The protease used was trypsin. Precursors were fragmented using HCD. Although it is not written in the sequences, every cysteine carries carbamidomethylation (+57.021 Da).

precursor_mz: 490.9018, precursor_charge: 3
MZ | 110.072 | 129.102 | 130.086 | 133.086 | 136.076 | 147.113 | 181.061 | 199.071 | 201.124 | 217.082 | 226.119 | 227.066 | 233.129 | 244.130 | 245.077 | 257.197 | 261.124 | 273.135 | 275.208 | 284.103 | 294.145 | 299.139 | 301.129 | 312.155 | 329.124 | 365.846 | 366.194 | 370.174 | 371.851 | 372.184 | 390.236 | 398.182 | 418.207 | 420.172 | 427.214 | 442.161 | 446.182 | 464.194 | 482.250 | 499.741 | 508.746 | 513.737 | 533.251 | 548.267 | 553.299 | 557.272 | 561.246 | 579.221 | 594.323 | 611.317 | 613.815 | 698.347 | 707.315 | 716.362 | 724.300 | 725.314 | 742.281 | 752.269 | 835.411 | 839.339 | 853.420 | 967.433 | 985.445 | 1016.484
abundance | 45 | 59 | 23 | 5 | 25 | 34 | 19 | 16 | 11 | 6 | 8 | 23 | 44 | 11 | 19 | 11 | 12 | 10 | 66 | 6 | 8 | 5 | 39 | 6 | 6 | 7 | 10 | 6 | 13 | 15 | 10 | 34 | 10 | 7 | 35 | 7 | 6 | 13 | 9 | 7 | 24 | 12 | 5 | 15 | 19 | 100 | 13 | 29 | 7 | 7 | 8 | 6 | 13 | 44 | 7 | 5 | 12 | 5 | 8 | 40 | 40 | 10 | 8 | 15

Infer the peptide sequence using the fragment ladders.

The neutral mass of the precursor (m/z 490.9018, 3+) is 1469.684 Da.

We read the y series from the C-terminus, starting from water plus a proton (19.018):
y1 147.113: +128.095 = K
y2 275.208: +128.095 = K
y3 390.236: +115.028 = D
y4 553.299: +163.063 = Y
y5 716.362: +163.063 = Y
y6 853.420: +137.058 = H
y7 1016.484: +163.064 = Y
From the final y ion to the whole peptide (MH+): 454.21 = an unassigned stretch

Partial sequence: <gap 454.21>YHYYDKK.

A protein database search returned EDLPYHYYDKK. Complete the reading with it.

EDLP accounts for the 454.21 gap (calc. 454.206).
Total: 1469.683 Da calculated, 1469.684 Da from the precursor.

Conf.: very high, 99%
Fragment annotation: 147.113: y1, 275.208: y2, 390.236: y3, 553.299: y4, 716.362: y5, 853.420: y6, 427.214: y6++, 1016.484: y7, 508.746: y7++, 557.272: y8++, 371.851: y8+++, 613.815: y9++, 245.077: b2, 129.102: y1-H2O, 130.086: y1-NH3, 257.197: y2-H2O, 698.347: y5-H2O, 835.411: y6-H2O, 418.207: y6-H2O++, 499.741: y7-H2O++, 548.267: y8-H2O++, 227.066: b2-H2O, 217.082: a2, 233.129: internal-PY-CO, 244.130: internal-DK, 261.124: internal-PY, 273.135: internal-YH-CO, 301.129: internal-YH, 398.182: internal-PYH, 442.161: internal-YYD, 464.194: internal-YHY, 561.246: internal-PYHY, 579.221: internal-HYYD, 839.339: internal-PYHYYD, 110.072: immonium H, 136.076: immonium Y, 372.184: y8+++ 13C